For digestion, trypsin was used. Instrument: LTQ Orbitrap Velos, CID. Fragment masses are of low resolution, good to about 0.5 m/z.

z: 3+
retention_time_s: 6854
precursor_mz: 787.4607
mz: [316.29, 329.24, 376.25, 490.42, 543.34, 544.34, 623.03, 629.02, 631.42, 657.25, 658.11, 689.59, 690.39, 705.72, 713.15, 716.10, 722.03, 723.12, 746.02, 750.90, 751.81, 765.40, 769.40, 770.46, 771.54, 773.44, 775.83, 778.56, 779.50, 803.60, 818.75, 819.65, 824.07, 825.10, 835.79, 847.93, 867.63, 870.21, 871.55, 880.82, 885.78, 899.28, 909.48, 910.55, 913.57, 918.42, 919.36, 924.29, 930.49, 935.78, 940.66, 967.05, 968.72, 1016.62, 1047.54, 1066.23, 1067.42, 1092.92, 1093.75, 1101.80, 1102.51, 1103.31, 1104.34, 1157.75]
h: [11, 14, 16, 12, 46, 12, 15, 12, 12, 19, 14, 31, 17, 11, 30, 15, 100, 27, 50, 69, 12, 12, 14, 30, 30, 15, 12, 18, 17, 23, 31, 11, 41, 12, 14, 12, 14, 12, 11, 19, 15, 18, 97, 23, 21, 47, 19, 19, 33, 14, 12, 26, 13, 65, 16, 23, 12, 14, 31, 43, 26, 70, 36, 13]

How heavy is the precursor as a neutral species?
Evaluating 3 × (m/z − 1.00728) gives 2359.360 Da.

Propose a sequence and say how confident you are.
(+229.16)-VVDFIDEGVNIGLEVK(+229.16)R
ID confidence: secure

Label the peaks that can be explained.
722.03 is y11^2; 909.48 is y14^2; 1016.62 is y16^2; 918.42 is b6; 543.34 is b3; 930.49 is y6; 1093.75 is b16^2; 967.05 is y15^2; 803.60 is b5; 913.57 is y6-NH3; 919.36 is b6+i; 657.25 is y10^2; 1047.54 is b7; 716.10 is b11^2; 835.79 is y13^2; 329.24 is b1; 1157.75 is y8; 629.02 is y9^2; 631.42 is y3; 544.34 is b3+i; 316.29 is y3^2